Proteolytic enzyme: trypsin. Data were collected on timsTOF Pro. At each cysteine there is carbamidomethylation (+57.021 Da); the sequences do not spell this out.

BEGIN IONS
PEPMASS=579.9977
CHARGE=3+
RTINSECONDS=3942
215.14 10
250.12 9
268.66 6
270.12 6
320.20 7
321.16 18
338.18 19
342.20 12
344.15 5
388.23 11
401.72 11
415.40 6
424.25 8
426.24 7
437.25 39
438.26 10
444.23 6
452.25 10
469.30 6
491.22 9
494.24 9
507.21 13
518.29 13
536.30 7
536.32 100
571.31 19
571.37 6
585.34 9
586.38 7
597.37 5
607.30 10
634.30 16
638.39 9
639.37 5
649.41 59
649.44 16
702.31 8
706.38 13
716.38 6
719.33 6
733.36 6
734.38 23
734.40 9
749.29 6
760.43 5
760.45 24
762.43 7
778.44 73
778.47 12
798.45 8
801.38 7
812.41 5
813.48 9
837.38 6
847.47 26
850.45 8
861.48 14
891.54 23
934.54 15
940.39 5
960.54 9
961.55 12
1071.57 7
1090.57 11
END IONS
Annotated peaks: 338.18 y2 +YR | 437.25 y3 +V | 536.32 y4 +V | 268.66 y4(2+) | 649.41 y5 +I | 778.44 y6 +E | 891.54 y7 +L | 706.38 y11(2+) | 571.31 b5 | 734.38 b6 +Y | 847.47 b7 +L | 960.54 b8 +L | 321.16 y2-NH3 | 760.43 y6-H2O | 1071.57 b9-H2O | 536.30 b9-H2O(2+) | 342.20 EIV internal | 344.15 VDE internal | 469.30 LLEI internal | 507.21 VDEY internal
Top candidate: VKVDEYLLEIVVYR
How sure: firm
Also possible: n/a
Monoisotopic mass: 1736.9713 Da
Precursor mass error: -0.0 ppm
Bonds covered: 9 of 13
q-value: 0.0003
Precursor neutral mass: 1736.971 Da
Order not fixed by the main ion series: V1-V3, D4-E5, Y13-R14